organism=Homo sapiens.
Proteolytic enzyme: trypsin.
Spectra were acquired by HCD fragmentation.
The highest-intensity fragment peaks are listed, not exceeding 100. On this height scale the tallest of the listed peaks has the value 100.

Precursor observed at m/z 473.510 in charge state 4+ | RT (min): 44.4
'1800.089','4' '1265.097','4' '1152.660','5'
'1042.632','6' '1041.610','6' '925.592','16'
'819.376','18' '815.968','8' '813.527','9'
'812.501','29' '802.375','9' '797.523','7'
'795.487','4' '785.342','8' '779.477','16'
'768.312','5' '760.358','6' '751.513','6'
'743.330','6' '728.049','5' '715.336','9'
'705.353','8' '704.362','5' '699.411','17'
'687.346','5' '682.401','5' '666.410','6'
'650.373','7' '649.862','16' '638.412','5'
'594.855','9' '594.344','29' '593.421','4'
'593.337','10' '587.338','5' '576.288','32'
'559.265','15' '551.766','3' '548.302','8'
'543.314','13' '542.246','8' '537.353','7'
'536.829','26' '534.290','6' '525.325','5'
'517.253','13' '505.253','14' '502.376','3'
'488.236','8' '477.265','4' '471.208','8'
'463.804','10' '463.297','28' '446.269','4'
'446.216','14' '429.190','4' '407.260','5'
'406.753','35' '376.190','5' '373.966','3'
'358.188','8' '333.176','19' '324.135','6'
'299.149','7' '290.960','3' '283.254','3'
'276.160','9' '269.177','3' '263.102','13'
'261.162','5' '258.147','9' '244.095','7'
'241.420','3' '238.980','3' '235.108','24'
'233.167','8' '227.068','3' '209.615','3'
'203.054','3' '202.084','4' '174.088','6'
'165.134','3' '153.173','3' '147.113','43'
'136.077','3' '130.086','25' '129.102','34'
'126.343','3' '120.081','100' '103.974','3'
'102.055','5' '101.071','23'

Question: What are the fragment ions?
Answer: 147.113 = y1+ | 276.160 = y2+ | 333.176 = y3+ | 446.269 = y4+ | 543.314 = y5+ | 699.411 = y6+ | 812.501 = y7+ | 406.753 = y7++ | 925.592 = y8+ | 463.297 = y8++ | 536.829 = y9++ | 594.344 = y10++ | 202.084 = b2+ | 358.188 = b3+ | 505.253 = b4+ | 576.288 = b5+ | 819.376 = b7+ | 129.102 = y1-H2O+ | 130.086 = y1-NH3+ | 258.147 = y2-H2O+ | 682.401 = y6-NH3+ | 795.487 = y7-NH3+ | 649.862 = y11-NH3++ | 559.265 = b5-NH3+ | 174.088 = a2+ | 233.167 = internal-FL-CO | 235.108 = internal-DF-CO | 244.095 = internal-QD | 261.162 = internal-FL | 263.102 = internal-DF | 376.190 = internal-DFL | 101.071 = Imm-Q | 102.055 = Imm-E | 120.081 = Imm-F

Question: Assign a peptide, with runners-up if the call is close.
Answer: NSRFAQDFLIRPIGEK
How sure: very strong

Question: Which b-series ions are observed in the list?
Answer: b2, b3, b4, b5 and b7.